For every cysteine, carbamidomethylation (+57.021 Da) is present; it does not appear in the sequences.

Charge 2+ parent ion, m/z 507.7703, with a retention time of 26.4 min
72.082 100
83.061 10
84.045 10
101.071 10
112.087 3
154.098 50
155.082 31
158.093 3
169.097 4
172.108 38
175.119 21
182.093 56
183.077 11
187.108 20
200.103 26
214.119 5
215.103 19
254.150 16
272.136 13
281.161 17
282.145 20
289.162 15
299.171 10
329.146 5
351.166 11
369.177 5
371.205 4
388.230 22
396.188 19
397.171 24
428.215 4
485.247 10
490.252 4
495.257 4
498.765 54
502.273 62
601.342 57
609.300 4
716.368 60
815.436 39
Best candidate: QAVDVNVNR
Confidence: secure, 99%
Theoretical neutral mass: 1013.5254 Da
Precursor mass error: +0.6 ppm
Intensity explained: 85%
Peak assignments:
- y1, 175.119
- y2, 289.162
- y3, 388.230
- y4, 502.273
- y5, 601.342
- y6, 716.368
- y7, 815.436
- b2, 200.103
- b3, 299.171
- y1-NH3, 158.093
- y2-NH3, 272.136
- y3-NH3, 371.205
- y4-NH3, 485.247
- b2-H2O, 182.093
- b2-NH3, 183.077
- b3-H2O, 281.161
- b3-NH3, 282.145
- b4-H2O, 396.188
- b4-NH3, 397.171
- b5-H2O, 495.257
- b6-H2O, 609.300
- a1, 101.071
- a2, 172.108
- precursor-H2O++, 498.765
- internal-VD-CO, 187.108
- internal-VN, 214.119
- internal-VD, 215.103
- internal-DVN, 329.146
- internal-VDVN, 428.215
- immonium V, 72.082
- immonium Q-NH3, 84.045
- immonium R-NH3, 112.087

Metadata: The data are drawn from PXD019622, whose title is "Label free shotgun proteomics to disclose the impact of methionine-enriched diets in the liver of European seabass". The sample material stems from Dicentrarchus labrax. Experimental condition: material: liver; time: 85 days of feeding. Digest: trypsin. The measurements were made on Q Exactive.